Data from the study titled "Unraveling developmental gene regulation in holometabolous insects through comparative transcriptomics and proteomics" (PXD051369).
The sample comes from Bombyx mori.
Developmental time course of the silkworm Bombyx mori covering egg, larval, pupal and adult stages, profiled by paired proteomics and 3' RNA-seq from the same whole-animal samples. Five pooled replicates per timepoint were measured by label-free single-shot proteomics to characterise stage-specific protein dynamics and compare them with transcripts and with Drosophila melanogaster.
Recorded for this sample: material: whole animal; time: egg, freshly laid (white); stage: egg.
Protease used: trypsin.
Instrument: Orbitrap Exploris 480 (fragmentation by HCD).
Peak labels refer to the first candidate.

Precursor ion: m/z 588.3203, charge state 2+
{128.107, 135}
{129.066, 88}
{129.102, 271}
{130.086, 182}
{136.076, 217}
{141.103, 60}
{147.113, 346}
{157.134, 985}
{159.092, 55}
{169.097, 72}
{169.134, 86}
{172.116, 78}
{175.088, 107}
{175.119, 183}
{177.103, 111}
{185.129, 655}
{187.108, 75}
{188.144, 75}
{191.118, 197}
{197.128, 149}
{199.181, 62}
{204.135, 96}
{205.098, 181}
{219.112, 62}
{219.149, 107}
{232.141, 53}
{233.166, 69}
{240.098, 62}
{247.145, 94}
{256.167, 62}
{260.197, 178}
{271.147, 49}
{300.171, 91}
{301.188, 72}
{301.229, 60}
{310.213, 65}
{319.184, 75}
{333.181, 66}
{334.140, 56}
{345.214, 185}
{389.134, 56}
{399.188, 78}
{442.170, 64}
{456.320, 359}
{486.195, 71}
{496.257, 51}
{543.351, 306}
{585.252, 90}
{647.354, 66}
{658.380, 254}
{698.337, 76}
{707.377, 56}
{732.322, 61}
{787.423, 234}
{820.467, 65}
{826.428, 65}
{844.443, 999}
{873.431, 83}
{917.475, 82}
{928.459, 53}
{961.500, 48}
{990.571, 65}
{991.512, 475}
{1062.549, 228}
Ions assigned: 147.113 [y1], 260.197 [y2], 456.320 [y4], 543.351 [y5], 658.380 [y6], 787.423 [y7], 844.443 [y8], 991.512 [y9], 496.257 [y9^2+], 1062.549 [y10], 185.129 [b2], 129.102 [y1-H2O], 130.086 [y1-NH3], 826.428 [y8-H2O], 157.134 [a2], 169.134 [internal-PV-CO], 177.103 [internal-FG-CO], 191.118 [internal-AF-CO], 197.128 [internal-PV], 205.098 [internal-FG], 219.112 [internal-AF], 310.213 [internal-PVI], 334.140 [internal-FGE], 389.134 [internal-GEDS], 399.188 [internal-DSPV]
Call: LAFGEDSPVIK
Confidence in the match: 99%
PTMs: none
Molecular formula: C54H86N12O17
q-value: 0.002